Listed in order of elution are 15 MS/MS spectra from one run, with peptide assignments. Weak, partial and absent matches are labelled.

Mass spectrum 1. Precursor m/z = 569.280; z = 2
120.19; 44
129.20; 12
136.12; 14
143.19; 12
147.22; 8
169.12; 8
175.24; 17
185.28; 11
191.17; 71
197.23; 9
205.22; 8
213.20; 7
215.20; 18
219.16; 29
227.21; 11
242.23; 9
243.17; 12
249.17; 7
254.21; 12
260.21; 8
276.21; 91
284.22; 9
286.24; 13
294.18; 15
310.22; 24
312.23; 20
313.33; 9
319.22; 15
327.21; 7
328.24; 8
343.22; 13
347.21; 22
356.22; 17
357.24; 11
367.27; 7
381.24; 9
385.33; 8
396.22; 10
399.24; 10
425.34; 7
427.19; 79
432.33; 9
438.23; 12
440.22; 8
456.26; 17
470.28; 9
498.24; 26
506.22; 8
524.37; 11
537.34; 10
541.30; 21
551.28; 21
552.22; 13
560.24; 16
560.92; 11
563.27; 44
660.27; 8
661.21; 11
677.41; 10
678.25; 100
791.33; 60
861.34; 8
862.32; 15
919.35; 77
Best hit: AFGALN(deam)GTETR (0.99)
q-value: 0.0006
Observed mass: 1136.545 Da
Peak labels: 120.19 (immonium F) | 175.24 (y1) | 191.17 (a2) | 219.16 (b2) | 276.21 (y2 or b3) | 319.22 (a4) | 347.21 (b4) | 396.22 (y7++) | 506.22 (y4) | 560.24 (precursor-H2O++) | 563.27 (y5) | 660.27 (y6-H2O) | 678.25 (y6) | 791.33 (y7) | 862.32 (y8 or b9) | 919.35 (y9)

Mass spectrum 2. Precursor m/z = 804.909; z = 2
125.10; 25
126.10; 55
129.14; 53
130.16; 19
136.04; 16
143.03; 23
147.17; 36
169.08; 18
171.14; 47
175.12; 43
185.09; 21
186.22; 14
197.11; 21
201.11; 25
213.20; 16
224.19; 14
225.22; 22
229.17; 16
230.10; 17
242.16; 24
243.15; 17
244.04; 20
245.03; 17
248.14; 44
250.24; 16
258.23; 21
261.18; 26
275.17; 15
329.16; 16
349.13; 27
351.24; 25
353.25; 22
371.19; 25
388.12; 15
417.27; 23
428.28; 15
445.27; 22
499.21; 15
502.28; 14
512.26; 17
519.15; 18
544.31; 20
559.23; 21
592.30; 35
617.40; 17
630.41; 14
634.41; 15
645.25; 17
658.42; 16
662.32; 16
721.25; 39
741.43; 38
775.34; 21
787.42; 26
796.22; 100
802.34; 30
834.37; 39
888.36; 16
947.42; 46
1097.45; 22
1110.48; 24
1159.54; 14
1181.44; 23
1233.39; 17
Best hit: (ac)-KAEQYLLENETTK (0.90)
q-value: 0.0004
Observed mass: 1607.803 Da
Peak labels: 129.14 (y1-H2O) | 136.04 (immonium Y) | 143.03 (a1) | 147.17 (y1) | 171.14 (b1) | 224.19 (b2-H2O) | 230.10 (y2-H2O) | 242.16 (b2) | 248.14 (y2) | 349.13 (y3) | 353.25 (b3-H2O) | 371.19 (b3) | 499.21 (b4) | 592.30 (y5) | 645.25 (b5-NH3) | 662.32 (b5) | 721.25 (y6) | 775.34 (b6) | 796.22 (precursor-H2O++) | 834.37 (y7) | 888.36 (b7) | 947.42 (y8) | 1110.48 (y9)

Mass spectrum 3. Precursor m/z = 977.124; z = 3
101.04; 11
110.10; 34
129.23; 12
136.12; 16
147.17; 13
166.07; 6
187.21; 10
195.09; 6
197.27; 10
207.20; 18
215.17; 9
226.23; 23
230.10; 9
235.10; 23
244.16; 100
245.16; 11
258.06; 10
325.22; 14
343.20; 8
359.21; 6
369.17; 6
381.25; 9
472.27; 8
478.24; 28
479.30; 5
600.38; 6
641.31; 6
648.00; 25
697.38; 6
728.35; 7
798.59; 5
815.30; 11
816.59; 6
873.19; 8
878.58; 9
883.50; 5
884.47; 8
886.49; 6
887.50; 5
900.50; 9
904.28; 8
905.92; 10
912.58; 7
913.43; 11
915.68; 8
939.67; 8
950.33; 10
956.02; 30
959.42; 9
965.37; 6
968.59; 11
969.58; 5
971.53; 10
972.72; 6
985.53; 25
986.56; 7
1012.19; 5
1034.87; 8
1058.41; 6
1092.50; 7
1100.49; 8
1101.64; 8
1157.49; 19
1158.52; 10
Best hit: LTQEQM(ox)DNFRQEVHGN(deam)GLSSYPHPK (0.95)
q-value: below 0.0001
Observed mass: 2928.350 Da
Peak labels: 110.10 (immonium H) | 136.12 (immonium Y) | 147.17 (y1) | 187.21 (a2) | 215.17 (b2) | 226.23 (y2-H2O) | 244.16 (y2) | 325.22 (b3-H2O) | 343.20 (b3) | 381.25 (y3) | 472.27 (b4) | 478.24 (y4) | 479.30 (y4 M+1) | 600.38 (b5) | 641.31 (y5) | 648.00 (y12++) | 697.38 (y13++) | 728.35 (y6) | 815.30 (y7) | 905.92 (y23+++) | 915.68 (b15++) | 959.42 (b8-NH3) | 968.59 (y17-H2O++ or y9-NH3) | 985.53 (y9) | 986.56 (y9 M+1) | 1034.87 (y18++) | 1100.49 (y10) | 1101.64 (b19++) | 1157.49 (y11) | 1158.52 (y11 M+1)

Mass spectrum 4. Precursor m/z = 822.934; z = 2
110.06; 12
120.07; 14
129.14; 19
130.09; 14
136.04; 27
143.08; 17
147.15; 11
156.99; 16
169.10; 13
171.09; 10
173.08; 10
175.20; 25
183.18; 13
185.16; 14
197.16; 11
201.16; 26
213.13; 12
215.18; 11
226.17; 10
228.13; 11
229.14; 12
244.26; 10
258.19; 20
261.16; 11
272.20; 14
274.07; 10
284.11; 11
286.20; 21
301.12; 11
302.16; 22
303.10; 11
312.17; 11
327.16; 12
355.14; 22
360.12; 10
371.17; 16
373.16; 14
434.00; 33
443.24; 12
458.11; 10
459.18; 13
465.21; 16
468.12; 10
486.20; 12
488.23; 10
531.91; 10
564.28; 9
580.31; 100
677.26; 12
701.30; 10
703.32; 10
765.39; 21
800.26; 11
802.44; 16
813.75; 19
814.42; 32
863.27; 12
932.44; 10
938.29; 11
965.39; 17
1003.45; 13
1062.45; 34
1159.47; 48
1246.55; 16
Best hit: LN(deam)GISPPYTIEVGQR (0.90)
Observed mass: 1643.853 Da
Peak labels: 136.04 (immonium Y) | 156.99 (y1-H2O) | 175.20 (y1) | 201.16 (a2) | 229.14 (b2) | 258.19 (a3) | 286.20 (b3) | 360.12 (y3) | 371.17 (a4) | 458.11 (a5) | 459.18 (y4) | 468.12 (b5-H2O) | 486.20 (b5) | 531.91 (y9++) | 580.31 (y10++) | 701.30 (y6) | 802.44 (y7) | 813.75 (precursor-H2O++) | 965.39 (y8) | 1062.45 (y9) | 1159.47 (y10) | 1246.55 (y11)

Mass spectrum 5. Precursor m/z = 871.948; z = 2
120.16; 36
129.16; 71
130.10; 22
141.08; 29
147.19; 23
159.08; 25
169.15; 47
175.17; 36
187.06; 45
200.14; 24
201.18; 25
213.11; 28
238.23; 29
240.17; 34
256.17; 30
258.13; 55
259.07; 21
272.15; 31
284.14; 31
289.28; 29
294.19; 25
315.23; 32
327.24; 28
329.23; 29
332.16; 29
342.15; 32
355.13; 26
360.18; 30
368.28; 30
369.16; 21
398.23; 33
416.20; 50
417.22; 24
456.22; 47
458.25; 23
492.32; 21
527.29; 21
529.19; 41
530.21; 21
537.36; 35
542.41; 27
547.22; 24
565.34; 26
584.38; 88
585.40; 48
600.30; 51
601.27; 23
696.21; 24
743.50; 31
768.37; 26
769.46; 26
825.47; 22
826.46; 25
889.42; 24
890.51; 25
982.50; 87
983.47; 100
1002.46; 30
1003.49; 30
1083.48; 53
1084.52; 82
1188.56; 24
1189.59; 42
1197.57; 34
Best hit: N(deam)AAASMITPWDKPAIR (0.98)
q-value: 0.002
Observed mass: 1741.881 Da
Peak labels: 169.15 (b2-H2O) | 175.17 (y1) | 187.06 (b2) | 240.17 (b3-H2O) | 258.13 (b3) | 329.23 (b4) | 398.23 (b5-H2O) | 416.20 (b5) | 456.22 (y4) | 529.19 (b6-H2O) | 542.41 (y9++) | 547.22 (b6) | 584.38 (y5) | 743.50 (y13++) | 982.50 (y8) | 1083.48 (y9)

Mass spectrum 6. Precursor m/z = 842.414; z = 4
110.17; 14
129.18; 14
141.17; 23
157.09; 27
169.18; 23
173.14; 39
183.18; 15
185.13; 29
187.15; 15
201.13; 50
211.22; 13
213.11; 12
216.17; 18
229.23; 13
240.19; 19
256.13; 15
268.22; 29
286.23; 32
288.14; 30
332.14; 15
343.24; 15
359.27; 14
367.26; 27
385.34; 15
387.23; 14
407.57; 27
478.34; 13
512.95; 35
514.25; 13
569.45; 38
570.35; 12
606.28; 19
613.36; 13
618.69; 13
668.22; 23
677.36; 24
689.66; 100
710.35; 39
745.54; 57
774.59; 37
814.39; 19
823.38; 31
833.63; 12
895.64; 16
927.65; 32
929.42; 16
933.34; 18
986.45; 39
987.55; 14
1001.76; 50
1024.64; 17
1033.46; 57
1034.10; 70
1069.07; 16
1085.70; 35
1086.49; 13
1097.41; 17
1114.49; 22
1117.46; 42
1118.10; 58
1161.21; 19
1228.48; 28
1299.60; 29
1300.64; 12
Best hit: VTGETNTDDLSPAPDAW(kyn)SRPDIPLHAQAM(ox)LK (0.80); else other (0.20)
Observed mass: 3365.627 Da
Peak labels: 110.17 (immonium H) | 129.18 (y1-H2O) | 173.14 (a2) | 183.18 (b2-H2O) | 201.13 (b2) | 359.27 (a4) | 387.23 (b4) | 478.34 (y4) | 512.95 (y9++) | 569.45 (y10++) | 606.28 (y5) | 677.36 (y6) | 689.66 (y18+++) | 745.54 (y20+++) | 774.59 (y21+++) | 814.39 (y7) | 927.65 (y8) | 933.34 (b9) | 1024.64 (y9) | 1033.46 (y18++) | 1069.07 (y19++) | 1117.46 (y20++) | 1161.21 (y21++)

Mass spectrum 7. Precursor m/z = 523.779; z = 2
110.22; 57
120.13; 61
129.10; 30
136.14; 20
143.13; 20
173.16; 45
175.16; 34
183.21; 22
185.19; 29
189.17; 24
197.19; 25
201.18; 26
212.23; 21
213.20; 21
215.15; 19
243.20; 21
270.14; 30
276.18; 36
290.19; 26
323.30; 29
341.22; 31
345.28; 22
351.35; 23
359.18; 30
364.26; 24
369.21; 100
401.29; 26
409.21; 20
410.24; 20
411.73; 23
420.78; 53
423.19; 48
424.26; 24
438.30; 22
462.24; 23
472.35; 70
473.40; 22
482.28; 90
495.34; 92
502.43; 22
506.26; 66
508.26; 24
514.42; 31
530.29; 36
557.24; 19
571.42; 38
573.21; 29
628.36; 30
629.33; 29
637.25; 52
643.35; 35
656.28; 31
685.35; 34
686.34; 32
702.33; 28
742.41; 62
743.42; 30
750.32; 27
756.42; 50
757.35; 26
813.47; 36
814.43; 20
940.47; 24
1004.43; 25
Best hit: (+26)-ADGVIFQTAV (0.85); else other (0.15)
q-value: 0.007
Observed mass: 1045.543 Da
Peak labels: 120.13 (immonium F) | 185.19 (a2) | 189.17 (y2) | 270.14 (b3) | 290.19 (y3) | 351.35 (b4-H2O) | 369.21 (b4) | 401.29 (y4-NH3) | 482.28 (b5)

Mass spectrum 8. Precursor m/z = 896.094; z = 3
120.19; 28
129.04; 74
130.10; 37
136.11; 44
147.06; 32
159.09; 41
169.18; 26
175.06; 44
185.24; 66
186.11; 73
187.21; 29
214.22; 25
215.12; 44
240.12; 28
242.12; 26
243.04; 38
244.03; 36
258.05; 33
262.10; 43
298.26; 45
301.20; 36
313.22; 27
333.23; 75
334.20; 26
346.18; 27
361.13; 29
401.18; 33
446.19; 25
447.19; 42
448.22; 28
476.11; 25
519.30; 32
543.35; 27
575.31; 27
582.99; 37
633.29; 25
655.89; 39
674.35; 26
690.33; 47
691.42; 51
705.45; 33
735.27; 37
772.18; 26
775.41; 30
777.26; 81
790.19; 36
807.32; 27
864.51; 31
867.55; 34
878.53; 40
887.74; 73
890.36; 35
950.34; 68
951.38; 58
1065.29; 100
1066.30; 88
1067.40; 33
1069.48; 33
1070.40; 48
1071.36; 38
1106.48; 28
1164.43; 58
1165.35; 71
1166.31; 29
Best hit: IEKDWYTLM(ox)NVIVN(deam)GSASEADSAR (0.40); else other (0.60)
Observed mass: 2685.260 Da
Peak labels: 136.11 (immonium Y) | 159.09 (immonium W) | 175.06 (y1) | 186.11 (b3++) | 215.12 (a2) | 243.04 (b2) | 333.23 (y3) | 476.11 (y10++) | 519.30 (y5) | 582.99 (y12++) | 655.89 (b10++) | 705.45 (b11++) | 735.27 (y7) | 807.32 (a6) | 890.36 (precursor-H2O+++) | 950.34 (y10) | 1065.29 (y11) | 1164.43 (y12)

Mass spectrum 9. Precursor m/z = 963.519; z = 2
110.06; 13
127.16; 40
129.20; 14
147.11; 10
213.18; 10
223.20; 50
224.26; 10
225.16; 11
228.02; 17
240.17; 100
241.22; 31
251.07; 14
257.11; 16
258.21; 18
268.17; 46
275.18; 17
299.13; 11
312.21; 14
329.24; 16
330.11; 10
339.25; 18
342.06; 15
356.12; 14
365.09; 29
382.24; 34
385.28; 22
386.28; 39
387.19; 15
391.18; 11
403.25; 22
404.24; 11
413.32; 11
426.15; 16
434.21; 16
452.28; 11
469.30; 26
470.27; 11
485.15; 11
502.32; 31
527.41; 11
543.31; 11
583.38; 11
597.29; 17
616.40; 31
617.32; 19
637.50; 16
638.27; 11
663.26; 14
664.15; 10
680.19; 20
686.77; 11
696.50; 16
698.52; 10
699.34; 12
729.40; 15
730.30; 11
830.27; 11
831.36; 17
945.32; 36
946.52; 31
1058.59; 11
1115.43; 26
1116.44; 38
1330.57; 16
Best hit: (+26)-QINSQTLGLDTLNVQQK (0.90)
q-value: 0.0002
Observed mass: 1925.023 Da
Peak labels: 127.16 (a1) | 147.11 (y1) | 240.17 (a2) | 251.07 (b2-NH3) | 257.11 (y2-H2O) | 258.21 (y2-NH3) | 268.17 (b2) | 275.18 (y2) | 382.24 (b3) | 385.28 (y3-H2O) | 403.25 (y3) | 452.28 (b4-NH3) | 469.30 (b4) | 470.27 (b4 M+1) | 502.32 (y4) | 597.29 (b5) | 616.40 (y5) | 729.40 (y6) | 945.32 (y8) | 1058.59 (y9)

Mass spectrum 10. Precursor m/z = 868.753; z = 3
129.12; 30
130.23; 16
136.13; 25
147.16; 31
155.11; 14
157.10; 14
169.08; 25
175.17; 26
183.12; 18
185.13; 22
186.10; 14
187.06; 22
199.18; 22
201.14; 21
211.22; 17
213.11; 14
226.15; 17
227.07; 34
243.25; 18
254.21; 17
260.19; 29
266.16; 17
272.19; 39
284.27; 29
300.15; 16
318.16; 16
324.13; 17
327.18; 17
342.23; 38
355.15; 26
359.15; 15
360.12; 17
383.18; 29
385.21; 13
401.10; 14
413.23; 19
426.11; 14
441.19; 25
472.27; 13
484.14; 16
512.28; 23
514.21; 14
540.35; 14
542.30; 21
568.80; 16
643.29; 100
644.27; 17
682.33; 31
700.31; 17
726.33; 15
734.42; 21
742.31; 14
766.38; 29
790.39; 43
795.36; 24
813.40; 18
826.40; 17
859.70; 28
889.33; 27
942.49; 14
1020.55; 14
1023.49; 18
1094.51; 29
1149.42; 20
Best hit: no confident match
Observed mass: 2603.237 Da

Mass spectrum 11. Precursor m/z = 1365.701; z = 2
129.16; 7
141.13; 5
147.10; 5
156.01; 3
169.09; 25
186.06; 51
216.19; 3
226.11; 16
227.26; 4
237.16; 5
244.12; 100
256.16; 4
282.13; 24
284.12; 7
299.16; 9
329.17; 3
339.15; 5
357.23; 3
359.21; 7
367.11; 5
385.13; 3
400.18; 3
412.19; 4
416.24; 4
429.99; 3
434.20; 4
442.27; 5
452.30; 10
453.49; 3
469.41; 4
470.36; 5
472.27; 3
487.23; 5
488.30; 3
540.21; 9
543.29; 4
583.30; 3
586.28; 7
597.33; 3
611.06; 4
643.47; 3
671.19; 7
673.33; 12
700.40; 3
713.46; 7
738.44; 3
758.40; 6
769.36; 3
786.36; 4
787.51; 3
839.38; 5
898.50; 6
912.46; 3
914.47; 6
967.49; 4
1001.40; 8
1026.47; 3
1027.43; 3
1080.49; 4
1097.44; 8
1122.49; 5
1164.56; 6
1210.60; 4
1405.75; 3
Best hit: STLK(cam)PEGQQALDQLYSQLSNLDPK (0.70); else other (0.30)
Observed mass: 2729.387 Da
Peak labels: 129.16 (y1-H2O) | 147.10 (y1) | 226.11 (y2-H2O) | 244.12 (y2) | 284.12 (b3-H2O) | 359.21 (y3) | 470.36 (b4-NH3) | 472.27 (y4) | 487.23 (b4) | 586.28 (y5) | 673.33 (y6) | 713.46 (b6) | 769.36 (y7-NH3) | 786.36 (y7) | 898.50 (b8) | 914.47 (y8) | 1001.40 (y9) | 1026.47 (b9) | 1080.49 (b10-NH3) | 1097.44 (b10) | 1164.56 (y10) | 1210.60 (b11) | 1405.75 (y12)

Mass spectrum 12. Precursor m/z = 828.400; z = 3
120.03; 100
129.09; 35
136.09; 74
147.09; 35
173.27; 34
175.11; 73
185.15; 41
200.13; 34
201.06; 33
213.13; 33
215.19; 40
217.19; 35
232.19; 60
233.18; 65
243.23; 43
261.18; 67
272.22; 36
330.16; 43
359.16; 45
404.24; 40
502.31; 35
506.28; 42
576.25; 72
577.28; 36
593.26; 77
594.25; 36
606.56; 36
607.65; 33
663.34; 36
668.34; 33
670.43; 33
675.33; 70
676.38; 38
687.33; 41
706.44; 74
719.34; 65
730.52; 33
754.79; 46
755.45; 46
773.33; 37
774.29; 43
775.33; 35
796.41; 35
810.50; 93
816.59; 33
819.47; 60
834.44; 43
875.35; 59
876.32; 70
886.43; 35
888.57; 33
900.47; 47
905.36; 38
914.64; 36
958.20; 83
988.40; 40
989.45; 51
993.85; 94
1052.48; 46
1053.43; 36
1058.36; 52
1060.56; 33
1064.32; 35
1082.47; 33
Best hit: SEPPYQALSDDQVFAQISFSPR picked at isotope +1 (0.90); else SEPPYQALSDDQ(deam)VFAQISFSPR (0.05)
The 1 Da shift has two readings: isotope or deamidation.
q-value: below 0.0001
Observed mass: 2482.178 Da (M+1 peak)
Peak labels (best match): 120.03 (immonium F) | 136.09 (immonium Y) | 175.11 (y1) | 272.22 (y2) | 359.16 (y3) | 506.28 (y4) | 593.26 (y5) | 594.25 (y5 M+1) | 706.44 (y6) | 755.45 (y13++) | 773.33 (b7) | 834.44 (y7) | 886.43 (b8) | 905.36 (y8) | 989.45 (b18++) | 1052.48 (y9) | 1053.43 (y9 M+1)

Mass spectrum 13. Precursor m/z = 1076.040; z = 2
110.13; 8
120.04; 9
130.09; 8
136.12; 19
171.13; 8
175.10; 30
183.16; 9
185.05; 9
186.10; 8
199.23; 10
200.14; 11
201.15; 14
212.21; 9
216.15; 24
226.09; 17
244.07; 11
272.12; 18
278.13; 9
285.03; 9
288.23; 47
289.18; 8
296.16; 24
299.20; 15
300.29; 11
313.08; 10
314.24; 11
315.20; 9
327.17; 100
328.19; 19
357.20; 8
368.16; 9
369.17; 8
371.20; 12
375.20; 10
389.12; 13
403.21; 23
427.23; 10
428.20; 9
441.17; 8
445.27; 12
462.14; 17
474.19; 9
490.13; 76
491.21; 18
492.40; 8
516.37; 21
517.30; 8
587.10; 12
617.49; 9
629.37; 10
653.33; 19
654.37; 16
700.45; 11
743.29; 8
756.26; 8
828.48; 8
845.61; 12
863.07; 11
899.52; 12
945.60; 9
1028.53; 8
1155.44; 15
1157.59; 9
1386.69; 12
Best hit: (+26)-DGQYYLTEQQAQAILDLR (0.90)
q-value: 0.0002
Observed mass: 2150.065 Da
Peak labels: 136.12 (immonium Y) | 171.13 (a2) | 175.10 (y1) | 288.23 (y2) | 299.20 (a3) | 327.17 (b3) | 403.21 (y3) | 462.14 (a4) | 490.13 (b4) | 491.21 (b4 M+1) | 516.37 (y4) | 517.30 (y4 M+1) | 629.37 (y5) | 653.33 (b5) | 700.45 (y6) | 828.48 (y7) | 899.52 (y8)

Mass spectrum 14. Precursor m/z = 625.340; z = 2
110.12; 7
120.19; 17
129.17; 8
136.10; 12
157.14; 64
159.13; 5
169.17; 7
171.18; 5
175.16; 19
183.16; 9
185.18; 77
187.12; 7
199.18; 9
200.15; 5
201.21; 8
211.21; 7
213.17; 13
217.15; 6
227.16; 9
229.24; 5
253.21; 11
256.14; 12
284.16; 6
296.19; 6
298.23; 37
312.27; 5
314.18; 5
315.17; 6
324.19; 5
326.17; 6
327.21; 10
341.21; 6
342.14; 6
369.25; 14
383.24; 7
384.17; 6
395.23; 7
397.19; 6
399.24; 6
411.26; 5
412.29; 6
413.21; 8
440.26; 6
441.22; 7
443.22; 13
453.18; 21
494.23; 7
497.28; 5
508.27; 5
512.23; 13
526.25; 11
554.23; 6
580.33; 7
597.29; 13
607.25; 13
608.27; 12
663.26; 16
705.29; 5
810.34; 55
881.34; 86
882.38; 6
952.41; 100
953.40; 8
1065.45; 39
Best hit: ALLAAFD(-h2o)FPFR (0.40); else other (0.60)
Observed mass: 1248.665 Da
Peak labels: 120.19 (immonium F) | 157.14 (a2) | 175.16 (y1) | 185.18 (b2) | 298.23 (b3) | 341.21 (a4) | 369.25 (b4) | 412.29 (a5) | 440.26 (b5) | 441.22 (y7++) | 663.26 (y5) | 810.34 (y6) | 881.34 (y7) | 882.38 (y7 M+1) | 952.41 (y8) | 953.40 (y8 M+1) | 1065.45 (y9)

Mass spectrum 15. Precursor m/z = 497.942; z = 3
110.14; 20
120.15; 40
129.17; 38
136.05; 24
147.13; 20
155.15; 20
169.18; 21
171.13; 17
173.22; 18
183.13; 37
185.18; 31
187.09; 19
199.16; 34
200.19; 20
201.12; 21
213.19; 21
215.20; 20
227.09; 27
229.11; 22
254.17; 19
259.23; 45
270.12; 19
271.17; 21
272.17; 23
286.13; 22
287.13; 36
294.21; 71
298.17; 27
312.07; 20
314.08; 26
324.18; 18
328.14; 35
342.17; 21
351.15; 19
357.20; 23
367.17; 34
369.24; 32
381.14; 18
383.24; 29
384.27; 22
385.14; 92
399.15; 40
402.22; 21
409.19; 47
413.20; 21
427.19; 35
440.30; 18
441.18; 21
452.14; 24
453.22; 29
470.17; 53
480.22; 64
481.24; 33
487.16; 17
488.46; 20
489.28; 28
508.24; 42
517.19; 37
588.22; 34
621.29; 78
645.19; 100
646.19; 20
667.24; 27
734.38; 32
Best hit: (+26)-LFDDAGLILVDFK (0.85); else other (0.15)
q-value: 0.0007
Observed mass: 1490.804 Da
Peak labels: 120.15 (immonium F) | 147.13 (y1) | 287.13 (b2) | 294.21 (y2) | 402.22 (b3) | 409.19 (y3) | 427.19 (b8-H2O++) | 453.22 (y8++) | 488.46 (y9++) | 508.24 (y4) | 517.19 (b4) | 588.22 (b5) | 621.29 (y5) | 645.19 (b6) | 646.19 (b6 M+1) | 734.38 (y6)

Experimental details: The sample originates from Salmonella phage SPN3US. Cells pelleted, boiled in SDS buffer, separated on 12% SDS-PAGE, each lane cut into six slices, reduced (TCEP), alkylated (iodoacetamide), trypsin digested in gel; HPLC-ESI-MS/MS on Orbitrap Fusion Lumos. Conditions of this sample: material: cells; medium: M9CA medium with glucose. enzyme=trypsin. MS instrument: Orbitrap Fusion Lumos. Fragment masses are of low resolution, good to about 0.5 m/z.